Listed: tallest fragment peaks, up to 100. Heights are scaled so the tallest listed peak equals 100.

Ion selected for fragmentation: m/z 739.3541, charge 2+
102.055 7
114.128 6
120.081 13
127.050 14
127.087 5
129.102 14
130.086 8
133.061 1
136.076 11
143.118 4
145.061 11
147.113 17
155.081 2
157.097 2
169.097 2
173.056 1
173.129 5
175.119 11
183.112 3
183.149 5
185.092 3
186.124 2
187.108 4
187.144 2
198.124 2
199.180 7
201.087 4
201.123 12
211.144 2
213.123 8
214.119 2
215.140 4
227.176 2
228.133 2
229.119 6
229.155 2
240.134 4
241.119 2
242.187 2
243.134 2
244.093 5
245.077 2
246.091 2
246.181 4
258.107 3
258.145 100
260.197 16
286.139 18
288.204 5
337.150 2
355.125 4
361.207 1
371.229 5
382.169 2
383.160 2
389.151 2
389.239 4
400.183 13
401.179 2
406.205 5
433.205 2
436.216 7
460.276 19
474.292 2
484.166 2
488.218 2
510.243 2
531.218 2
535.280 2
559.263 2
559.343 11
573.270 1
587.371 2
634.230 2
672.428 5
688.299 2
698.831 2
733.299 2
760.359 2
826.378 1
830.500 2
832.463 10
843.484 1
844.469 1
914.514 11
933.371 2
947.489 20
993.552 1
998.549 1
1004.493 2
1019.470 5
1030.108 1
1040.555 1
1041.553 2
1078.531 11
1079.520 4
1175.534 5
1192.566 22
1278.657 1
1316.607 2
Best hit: (cam)-DLNMDC(cam)IVAEIK (60%) / D(cam)LNMDC(cam)IVAEIK (30%)
Too few site-determining ions to place the modification firmly.
Protein match: Keratin, type II cuticular Hb3 (KRT83, P78385) | Protein's organism: Homo sapiens | Precursor neutral mass: 1476.694 Da
Fragment matches (first sequence):
102.06 → imm(E)
129.10 → y1-H2O
130.09 → y1-NH3
145.06 → a1
147.11 → y1
173.06 → b1
201.09 → internal AE
215.14 → internal EI-CO
228.13 → internal LN
242.19 → y2-H2O
243.13 → internal EI
246.09 → internal NM
258.15 → a2
260.20 → y2
286.14 → b2
371.23 → y3-H2O
382.17 → b3-H2O
383.16 → b3-NH3
389.15 → internal DC(cam)I
389.24 → y3
400.18 → b3
460.28 → y4
488.22 → internal DC(cam)IV
531.22 → b4
559.34 → y5
672.43 → y6
832.46 → y7
947.49 → y8
1078.53 → y9
1175.53 → y10-NH3
1192.57 → y10

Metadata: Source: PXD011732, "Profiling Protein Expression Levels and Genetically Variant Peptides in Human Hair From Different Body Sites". The sample was taken from Homo sapiens. The protein sample was treated with trypsin for digestion. Fragmentation was carried out by HCD, with Q Exactive as the instrument.